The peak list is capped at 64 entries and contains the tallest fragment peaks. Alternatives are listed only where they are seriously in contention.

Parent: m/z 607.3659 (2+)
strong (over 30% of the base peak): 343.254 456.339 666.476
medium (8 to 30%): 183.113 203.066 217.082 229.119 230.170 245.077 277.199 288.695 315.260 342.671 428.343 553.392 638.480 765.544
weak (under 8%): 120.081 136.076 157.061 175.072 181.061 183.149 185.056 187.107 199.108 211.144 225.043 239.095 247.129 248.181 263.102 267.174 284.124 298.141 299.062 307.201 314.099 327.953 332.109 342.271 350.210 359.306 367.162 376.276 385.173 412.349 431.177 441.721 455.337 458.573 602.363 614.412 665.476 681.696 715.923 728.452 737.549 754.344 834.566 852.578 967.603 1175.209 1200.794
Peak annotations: 247.129 y2 +EV; 343.254 b1 +(+229.16)-L; 456.339 b2 +L; 553.392 b3 +P; 666.476 b4 +L; 765.544 b5 +V; 852.578 b6 +S; 967.603 b7 +D; 229.119 y2-18; 431.177 y4-18; 834.566 b6-18; 315.260 a1; 428.343 a2; 638.480 a4; 737.549 a5; 175.072 int(SD-28); 183.149 int(LP-28); 185.056 int(SD-18); 187.107 int(VS); 203.066 int(SD); 211.144 int(LP); 217.082 int(DE-28); 245.077 int(DE); 314.099 int(SDE-18); 332.109 int(SDE); 230.170 tag ion
Suggested sequence: (+229.16)-LLPLVSDEV, 0.99
Mods: a TMT 6/10/11-plex tag on the N-terminus | Molecular formula: C53[13C]4H97N10[15N]O17 | Calculated monoisotopic mass: 1212.7168 Da | Matched intensity: 77% | Bonds covered: 7 of 8 | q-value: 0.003 | From protein: Glycogen phosphorylase, brain form (PYGB, P11216) | Location: 522-530 | Taxon: Homo sapiens | Measured neutral mass: 1212.717 Da | Cleavage: one end was not made by the enzyme

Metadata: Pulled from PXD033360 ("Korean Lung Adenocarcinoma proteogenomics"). Sample from Homo sapiens. Conditions of this sample: material: lung tissue; clinical group: never-smoker lung adenocarcinoma without EGFR or ALK alteration; extract: tryptic peptides, high-pH reversed-phase fraction, global proteome; fraction: 23. Protein digestion was performed with trypsin. The fragmentation method was HCD, and the measurements were made on Q Exactive.